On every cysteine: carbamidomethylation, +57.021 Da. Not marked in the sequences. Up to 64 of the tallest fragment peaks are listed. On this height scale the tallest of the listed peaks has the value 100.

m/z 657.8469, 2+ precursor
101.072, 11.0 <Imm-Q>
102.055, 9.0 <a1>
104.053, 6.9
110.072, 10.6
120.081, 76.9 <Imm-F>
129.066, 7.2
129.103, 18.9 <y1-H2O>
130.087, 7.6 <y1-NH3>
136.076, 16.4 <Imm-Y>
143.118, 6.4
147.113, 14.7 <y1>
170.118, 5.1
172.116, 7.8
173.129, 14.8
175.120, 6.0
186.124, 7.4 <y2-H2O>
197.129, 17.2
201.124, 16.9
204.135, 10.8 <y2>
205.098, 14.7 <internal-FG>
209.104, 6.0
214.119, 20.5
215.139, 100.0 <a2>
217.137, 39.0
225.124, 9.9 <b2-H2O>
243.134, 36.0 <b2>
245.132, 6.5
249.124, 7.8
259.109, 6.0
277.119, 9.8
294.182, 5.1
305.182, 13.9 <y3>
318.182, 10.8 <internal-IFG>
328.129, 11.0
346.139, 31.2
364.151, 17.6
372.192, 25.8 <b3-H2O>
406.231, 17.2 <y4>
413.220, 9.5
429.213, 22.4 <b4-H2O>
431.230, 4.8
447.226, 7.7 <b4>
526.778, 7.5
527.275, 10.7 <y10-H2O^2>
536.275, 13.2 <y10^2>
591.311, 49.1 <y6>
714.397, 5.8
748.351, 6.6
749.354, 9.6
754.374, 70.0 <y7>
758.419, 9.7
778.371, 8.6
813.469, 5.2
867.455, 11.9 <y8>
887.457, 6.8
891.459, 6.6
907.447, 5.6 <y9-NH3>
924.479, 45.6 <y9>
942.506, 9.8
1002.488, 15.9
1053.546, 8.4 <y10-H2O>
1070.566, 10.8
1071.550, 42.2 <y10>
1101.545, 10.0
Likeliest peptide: EIFGLYGQTTGK isolated at M+1
Assignment confidence: highly likely, 90%
Molecular formula: C60H92N14O19; Calculated monoisotopic mass: 1312.6663 Da; Explained intensity: 64%; Backbone bonds with an ion: 9 of 11; Neutral mass: 1313.679 Da (M+1 peak); Order not fixed by the main ion series: E1-I2, G7-Q8
Probably mixed in: MIQEVMHSLVK [z=2] - 245.132 (b2), 714.397 (y6), 813.469 (y7), 942.506 (y8), 1070.566 (y9)

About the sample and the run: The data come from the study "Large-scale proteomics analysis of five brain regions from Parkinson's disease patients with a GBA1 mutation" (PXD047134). This one is from Homo sapiens. Experimental condition: material: brain tissue; clinical group: idiopathic Parkinson's disease. Peptides were produced with trypsin as the protease. The mass spectrometer used was Q Exactive HF, with HCD as the fragmentation method.